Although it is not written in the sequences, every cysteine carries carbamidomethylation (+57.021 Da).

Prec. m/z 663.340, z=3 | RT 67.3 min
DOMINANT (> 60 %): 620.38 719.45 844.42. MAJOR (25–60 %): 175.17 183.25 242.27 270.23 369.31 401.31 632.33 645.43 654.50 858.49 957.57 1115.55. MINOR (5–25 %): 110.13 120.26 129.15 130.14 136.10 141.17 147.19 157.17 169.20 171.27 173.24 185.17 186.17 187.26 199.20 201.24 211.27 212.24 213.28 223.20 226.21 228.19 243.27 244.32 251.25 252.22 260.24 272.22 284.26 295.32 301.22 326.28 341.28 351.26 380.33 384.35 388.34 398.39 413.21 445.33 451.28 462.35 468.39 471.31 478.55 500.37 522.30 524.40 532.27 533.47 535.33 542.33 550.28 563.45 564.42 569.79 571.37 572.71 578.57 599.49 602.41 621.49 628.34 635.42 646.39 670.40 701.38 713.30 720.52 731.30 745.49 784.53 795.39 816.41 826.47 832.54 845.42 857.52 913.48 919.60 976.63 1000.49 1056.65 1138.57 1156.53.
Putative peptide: YHSLDDLPAGSIVGTSSLR
Estimated confidence: 0.99
PTMs: none | Theoretical neutral mass: 1987.0011 Da | Backbone bonds with an ion: 13 of 18 | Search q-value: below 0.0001
Matched peaks: [(175.17, "y1"), (462.35, "y4"), (563.45, "y5"), (620.38, "y6"), (719.45, "y7"), (832.54, "y8"), (919.60, "y9"), (976.63, "y10"), (524.40, "y11(2+)"), (301.22, "b2"), (251.25, "b4(2+)"), (731.30, "b6"), (844.42, "b7"), (471.31, "b8(2+)"), (535.33, "b10(2+)"), (1156.53, "b11"), (635.42, "b12(2+)"), (157.17, "y1-H2O"), (270.23, "y2-H2O"), (445.33, "y4-NH3"), (602.41, "y6-H2O"), (1138.57, "b11-H2O"), (816.41, "a7"), (713.30, "b6-H2O or b14(2+)"), (110.13, "imm H"), (136.10, "imm Y"), (621.49, "y6 M+1"), (720.52, "y7 M+1"), (845.42, "b7 M+1")]

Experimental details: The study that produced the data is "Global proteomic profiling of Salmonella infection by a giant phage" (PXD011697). Taxon: Salmonella phage SPN3US. Experimental condition: material: cells; medium: M9CA medium with glucose. The protease used was trypsin. Spectra were acquired on Orbitrap Fusion Lumos. The fragment scans are low resolution (about ±0.5 m/z).